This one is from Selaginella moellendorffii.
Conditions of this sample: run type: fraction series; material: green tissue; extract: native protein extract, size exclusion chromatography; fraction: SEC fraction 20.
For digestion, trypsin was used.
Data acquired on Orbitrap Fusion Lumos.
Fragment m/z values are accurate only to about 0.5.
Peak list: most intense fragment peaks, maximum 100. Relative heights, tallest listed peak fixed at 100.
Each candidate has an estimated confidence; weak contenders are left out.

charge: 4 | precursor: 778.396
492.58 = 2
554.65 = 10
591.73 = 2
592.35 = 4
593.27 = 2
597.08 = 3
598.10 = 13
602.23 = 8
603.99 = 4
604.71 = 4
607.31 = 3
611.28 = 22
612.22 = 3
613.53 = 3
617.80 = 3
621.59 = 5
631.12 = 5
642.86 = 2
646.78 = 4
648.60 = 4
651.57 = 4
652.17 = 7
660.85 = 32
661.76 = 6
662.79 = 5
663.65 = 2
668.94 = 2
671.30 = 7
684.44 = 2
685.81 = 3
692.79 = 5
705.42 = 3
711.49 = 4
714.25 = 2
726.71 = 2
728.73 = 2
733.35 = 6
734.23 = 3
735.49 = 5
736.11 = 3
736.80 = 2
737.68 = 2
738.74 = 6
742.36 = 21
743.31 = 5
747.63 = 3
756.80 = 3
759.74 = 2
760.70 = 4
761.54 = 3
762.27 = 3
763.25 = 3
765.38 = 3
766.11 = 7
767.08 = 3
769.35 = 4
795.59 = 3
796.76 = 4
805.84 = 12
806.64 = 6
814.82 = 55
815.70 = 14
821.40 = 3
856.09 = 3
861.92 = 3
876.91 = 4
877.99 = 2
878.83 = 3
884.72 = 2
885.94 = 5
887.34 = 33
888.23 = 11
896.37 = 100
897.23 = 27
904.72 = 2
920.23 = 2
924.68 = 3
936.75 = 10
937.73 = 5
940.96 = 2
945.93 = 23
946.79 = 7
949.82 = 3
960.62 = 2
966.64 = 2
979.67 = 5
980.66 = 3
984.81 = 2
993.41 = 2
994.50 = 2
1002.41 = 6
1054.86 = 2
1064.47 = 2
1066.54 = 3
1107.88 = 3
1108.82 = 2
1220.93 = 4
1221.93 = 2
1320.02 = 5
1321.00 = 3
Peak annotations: b10++ = 554.65 | y16+++ = 598.10 | b11++ = 611.28 | b12++ = 660.85 | b13++ = 742.36 | y15-H2O++ = 805.84 | y15++ = 814.82 | y16-H2O++ = 887.34 | y16++ = 896.37 | y17++ = 945.93
Candidate: LTSLHGQLEQLVYGTEQN(+0.98)DVHVGTISDR
Match confidence: leaning, 65%
Lower-ranked matches: LTSLHGQLEQ(+0.98)LVYGTEQNDVHVGTISDR - doubtful, 15%; LTSLHGQLEQLVYGTEQ(+0.98)NDVHVGTISDR - doubtful, 5%; anything else - doubtful, 15%
Protein's organism: Selaginella moellendorffii